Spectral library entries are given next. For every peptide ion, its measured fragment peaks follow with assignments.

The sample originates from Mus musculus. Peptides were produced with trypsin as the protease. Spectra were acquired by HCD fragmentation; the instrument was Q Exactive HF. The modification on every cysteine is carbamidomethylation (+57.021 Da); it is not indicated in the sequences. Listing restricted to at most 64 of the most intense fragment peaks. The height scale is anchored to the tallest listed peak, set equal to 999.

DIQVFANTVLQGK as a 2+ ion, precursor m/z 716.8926
101.06 82
101.07 441 imm(Q)
109.07 64
113.06 108
115.08 68
120.08 245 imm(F)
123.08 178
129.10 174 y1-H2O
131.07 89
133.06 125
133.09 289
139.08 67
143.12 55
169.09 76
172.99 59
177.11 67
183.11 76
198.35 464
200.14 173 QV-CO internal
201.12 924 a2
204.13 285 y2
210.12 50
228.13 178 QV internal
229.12 526 b2
242.15 54 IQ internal
246.15 162
255.12 62
266.15 58
270.14 55
284.16 66
301.63 114
314.18 82 y3-H2O
315.17 128 y3-NH3
323.15 51
329.15 201
332.19 237 y3
339.17 69 b3-H2O
343.17 497
357.18 999 b3
387.20 215
397.18 233
399.20 51
411.20 70
428.25 70 y4-NH3
445.27 329 y4
454.27 83
456.24 270 b4
515.27 56
533.27 51
544.34 123 y5
593.83 173 y11-H2O++
628.35 55
645.40 98 y6
742.40 66 y7-NH3
759.44 290 y7
830.47 344 y8
878.47 189
879.48 304
977.54 692 y9
1076.61 279 y10
1077.60 120
1187.65 73 y11-NH3
1204.67 56 y11
1205.64 65
Posterior probability: 99%